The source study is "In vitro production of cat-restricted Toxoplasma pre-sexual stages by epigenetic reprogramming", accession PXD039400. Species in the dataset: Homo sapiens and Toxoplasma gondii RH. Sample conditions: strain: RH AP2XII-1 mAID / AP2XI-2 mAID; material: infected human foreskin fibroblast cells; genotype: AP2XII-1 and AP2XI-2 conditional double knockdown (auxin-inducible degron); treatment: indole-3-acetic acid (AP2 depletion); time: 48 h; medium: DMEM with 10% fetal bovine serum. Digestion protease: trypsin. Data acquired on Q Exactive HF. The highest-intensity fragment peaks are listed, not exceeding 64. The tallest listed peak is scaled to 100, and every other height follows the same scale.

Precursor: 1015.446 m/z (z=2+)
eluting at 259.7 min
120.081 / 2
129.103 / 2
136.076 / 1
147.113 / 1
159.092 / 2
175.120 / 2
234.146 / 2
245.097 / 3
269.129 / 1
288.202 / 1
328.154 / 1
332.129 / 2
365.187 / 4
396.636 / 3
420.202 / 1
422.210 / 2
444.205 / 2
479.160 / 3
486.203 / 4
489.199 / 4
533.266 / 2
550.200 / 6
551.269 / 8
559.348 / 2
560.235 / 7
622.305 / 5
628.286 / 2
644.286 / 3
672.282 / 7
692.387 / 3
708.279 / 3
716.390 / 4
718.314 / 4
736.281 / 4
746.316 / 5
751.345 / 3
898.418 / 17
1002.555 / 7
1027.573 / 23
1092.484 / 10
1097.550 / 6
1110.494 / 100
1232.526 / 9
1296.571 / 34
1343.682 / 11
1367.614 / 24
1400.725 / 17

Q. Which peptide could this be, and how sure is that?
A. ALPM(ox)SM(ox)AWPDFEAWMSK (99%)

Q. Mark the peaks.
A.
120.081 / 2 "immonium F"
129.103 / 2 "y1-H2O"
136.076 / 1 "unknown"
147.113 / 1 "y1"
159.092 / 2 "immonium W"
175.120 / 2 "unknown"
234.146 / 2 "y2"
245.097 / 3 "int PM(ox)"
269.129 / 1 "unknown"
288.202 / 1 "unknown"
328.154 / 1 "unknown"
332.129 / 2 "int PM(ox)S"
365.187 / 4 "y3"
396.636 / 3 "unknown"
420.202 / 1 "unknown"
422.210 / 2 "unknown"
444.205 / 2 "unknown"
479.160 / 3 "unknown"
486.203 / 4 "unknown"
489.199 / 4 "int PDFE"
533.266 / 2 "unknown"
550.200 / 6 "int PM(ox)SM(ox)A"
551.269 / 8 "y4"
559.348 / 2 "unknown"
560.235 / 7 "int PDFEA"
622.305 / 5 "y5"
628.286 / 2 "unknown"
644.286 / 3 "unknown"
672.282 / 7 "unknown"
692.387 / 3 "unknown"
708.279 / 3 "unknown"
716.390 / 4 "unknown"
718.314 / 4 "unknown"
736.281 / 4 "int PM(ox)SM(ox)AW"
746.316 / 5 "int PDFEAW"
751.345 / 3 "y6"
898.418 / 17 "y7"
1002.555 / 7 "unknown"
1027.573 / 23 "unknown"
1092.484 / 10 "y9-H2O"
1097.550 / 6 "unknown"
1110.494 / 100 "y9"
1232.526 / 9 "unknown"
1296.571 / 34 "y10"
1343.682 / 11 "unknown"
1367.614 / 24 "y11"
1400.725 / 17 "unknown"

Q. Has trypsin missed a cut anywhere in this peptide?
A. It has none.